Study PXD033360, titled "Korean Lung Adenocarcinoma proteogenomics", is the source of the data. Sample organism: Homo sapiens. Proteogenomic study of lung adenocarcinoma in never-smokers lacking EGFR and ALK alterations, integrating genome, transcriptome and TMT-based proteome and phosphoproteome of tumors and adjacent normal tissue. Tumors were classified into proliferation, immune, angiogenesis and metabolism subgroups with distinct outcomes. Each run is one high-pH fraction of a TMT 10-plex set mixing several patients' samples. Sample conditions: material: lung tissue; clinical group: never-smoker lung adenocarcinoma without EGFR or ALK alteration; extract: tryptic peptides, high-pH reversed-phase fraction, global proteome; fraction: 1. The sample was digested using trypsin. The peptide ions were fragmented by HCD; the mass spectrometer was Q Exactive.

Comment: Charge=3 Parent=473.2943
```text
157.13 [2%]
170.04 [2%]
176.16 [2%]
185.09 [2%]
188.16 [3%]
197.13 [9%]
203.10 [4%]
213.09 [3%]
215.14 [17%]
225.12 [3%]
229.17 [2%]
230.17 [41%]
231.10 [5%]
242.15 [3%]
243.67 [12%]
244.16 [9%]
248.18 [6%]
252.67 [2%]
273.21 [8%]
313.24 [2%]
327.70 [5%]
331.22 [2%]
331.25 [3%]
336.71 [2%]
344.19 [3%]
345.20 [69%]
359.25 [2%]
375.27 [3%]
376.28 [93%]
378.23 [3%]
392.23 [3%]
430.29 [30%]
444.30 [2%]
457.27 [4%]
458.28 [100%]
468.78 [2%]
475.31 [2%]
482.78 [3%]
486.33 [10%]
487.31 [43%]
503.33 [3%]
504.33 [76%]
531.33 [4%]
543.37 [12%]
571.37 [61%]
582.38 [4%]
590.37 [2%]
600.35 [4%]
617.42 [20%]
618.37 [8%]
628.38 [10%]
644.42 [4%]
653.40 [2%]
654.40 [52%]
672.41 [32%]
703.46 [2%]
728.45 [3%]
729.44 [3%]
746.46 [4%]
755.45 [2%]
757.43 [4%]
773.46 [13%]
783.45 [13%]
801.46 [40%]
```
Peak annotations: [(376.28, "y_1 +K(tmt)"), (504.33, "y_2 +Q"), (252.67, "y_2++"), (617.42, "y_3 +L"), (746.46, "y_4 +E"), (345.20, "b_1 +(tmt)-D"), (458.28, "b_2 +L"), (571.37, "b_3 +L"), (672.41, "b_4 +T"), (801.46, "b_5 +E"), (359.25, "y_1-NH3"), (486.33, "y_2-H2O"), (487.31, "y_2-NH3"), (244.16, "y_2-NH3++"), (728.45, "y_4-H2O"), (729.44, "y_4-NH3"), (654.40, "b_4-H2O"), (783.45, "b_5-H2O"), (430.29, "a_2"), (543.37, "a_3"), (644.42, "a_4"), (773.46, "a_5"), (197.13, "LT-H2O internal"), (203.10, "TE-CO internal"), (213.09, "TE-H2O internal"), (215.14, "LT internal"), (231.10, "TE internal"), (242.15, "LQ internal"), (230.17, "whole tag")]
First choice: (tmt)-DLLTELQK(tmt)
Assignment confidence: 99%
Modifications: a TMT 6/10/11-plex tag on the N-terminus and a TMT 6/10/11-plex tag on K8 | Theoretical neutral mass: 1416.8594 Da | Intensity explained: 86% | Backbone bonds with an ion: 7 of 7 | Protein match: Kinectin (KTN1, Q86UP2)